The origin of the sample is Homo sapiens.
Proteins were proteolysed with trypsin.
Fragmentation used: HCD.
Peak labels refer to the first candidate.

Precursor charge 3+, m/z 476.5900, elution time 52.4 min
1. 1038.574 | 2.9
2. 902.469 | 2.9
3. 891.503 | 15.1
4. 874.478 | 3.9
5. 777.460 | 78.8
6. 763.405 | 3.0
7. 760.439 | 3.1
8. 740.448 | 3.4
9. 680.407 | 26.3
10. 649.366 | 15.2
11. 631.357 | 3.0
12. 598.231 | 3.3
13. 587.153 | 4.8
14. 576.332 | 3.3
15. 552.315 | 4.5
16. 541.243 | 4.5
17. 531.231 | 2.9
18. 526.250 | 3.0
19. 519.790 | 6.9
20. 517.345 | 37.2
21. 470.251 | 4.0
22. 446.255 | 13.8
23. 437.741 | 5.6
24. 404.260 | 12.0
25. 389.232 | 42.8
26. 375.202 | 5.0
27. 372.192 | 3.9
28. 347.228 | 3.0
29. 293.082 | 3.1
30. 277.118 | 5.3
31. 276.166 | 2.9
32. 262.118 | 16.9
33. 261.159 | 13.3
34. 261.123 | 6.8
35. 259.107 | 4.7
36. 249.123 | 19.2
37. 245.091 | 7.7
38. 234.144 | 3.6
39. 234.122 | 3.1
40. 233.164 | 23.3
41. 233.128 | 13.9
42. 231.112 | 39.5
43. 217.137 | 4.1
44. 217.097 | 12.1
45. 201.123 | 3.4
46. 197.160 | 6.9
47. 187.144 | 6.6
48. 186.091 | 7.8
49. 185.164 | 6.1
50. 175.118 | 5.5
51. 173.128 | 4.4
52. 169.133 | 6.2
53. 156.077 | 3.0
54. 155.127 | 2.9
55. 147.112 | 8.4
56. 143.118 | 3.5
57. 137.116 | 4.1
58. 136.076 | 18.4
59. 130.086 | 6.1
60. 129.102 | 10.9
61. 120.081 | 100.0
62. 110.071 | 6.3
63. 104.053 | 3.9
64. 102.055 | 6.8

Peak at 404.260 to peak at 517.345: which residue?
The step is 113.085; leucine or isoleucine (L/I) has residue mass 113.084 and matches it.

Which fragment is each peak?
102.06 (a1) | 120.08 (immonium F) | 129.10 (y1-H2O) | 130.09 (y1-NH3) | 136.08 (immonium Y) | 147.11 (y1) | 233.13 (internal-PY-CO) | 233.16 (internal-FL-CO) | 234.12 (internal-FN-CO) | 249.12 (a2) | 259.11 (b2-H2O) | 261.12 (internal-PY) | 261.16 (internal-FL) | 262.12 (internal-FN) | 277.12 (b2) | 372.19 (b3-H2O) | 375.20 (internal-LFN) | 389.23 (y6^2) | 404.26 (y3) | 437.74 (y7-NH3^2) | 446.26 (y7^2) | 517.35 (y4) | 519.79 (y8^2) | 576.33 (y9^2) | 631.36 (internal-PYLTR) | 680.41 (y5) | 760.44 (y6-NH3) | 777.46 (y6) | 874.48 (y7-NH3) | 891.50 (y7) | 1038.57 (y8)

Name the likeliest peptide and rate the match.
EFLFNPYLTRK
Conf.: 90%
Alternative assignments: n/a

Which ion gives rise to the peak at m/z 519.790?
m/z 519.790 is y8^2: the last 8 residues (FNPYLTRK), charge 2+.

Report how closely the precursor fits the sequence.
The error is -8.9 ppm, given a calculated m/z of 476.5942.

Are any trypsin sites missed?
The missed-cleavage count is 1, with no cut after R10.

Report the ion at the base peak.
The ion immonium F gives the peak at m/z 120.081; it corresponds to the immonium ion of phenylalanine.